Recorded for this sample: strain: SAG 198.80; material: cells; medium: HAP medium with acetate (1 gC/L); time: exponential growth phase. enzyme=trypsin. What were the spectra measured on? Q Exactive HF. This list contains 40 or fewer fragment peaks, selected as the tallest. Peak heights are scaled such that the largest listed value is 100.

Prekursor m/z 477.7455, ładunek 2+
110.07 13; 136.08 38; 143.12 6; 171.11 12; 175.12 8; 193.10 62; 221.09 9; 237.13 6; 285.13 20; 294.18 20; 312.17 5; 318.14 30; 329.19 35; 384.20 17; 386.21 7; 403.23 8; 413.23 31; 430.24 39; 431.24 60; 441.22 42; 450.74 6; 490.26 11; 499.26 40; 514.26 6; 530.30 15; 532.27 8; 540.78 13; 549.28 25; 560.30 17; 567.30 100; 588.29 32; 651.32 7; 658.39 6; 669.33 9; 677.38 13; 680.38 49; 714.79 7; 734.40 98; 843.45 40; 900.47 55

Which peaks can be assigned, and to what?
294.18: y2 +FK; 431.24: y3 +H; 530.30: y4 +V; 677.38: y5 +F; 734.40: y6 +G; 221.09: b2 +GY; 413.23: y3-H2O; 193.10: a2; 384.20: internal FVH; 441.22: internal GFVH; 110.07: Imm-H; 136.08: Imm-Y

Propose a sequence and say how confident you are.
GYGFVHFK, 0.99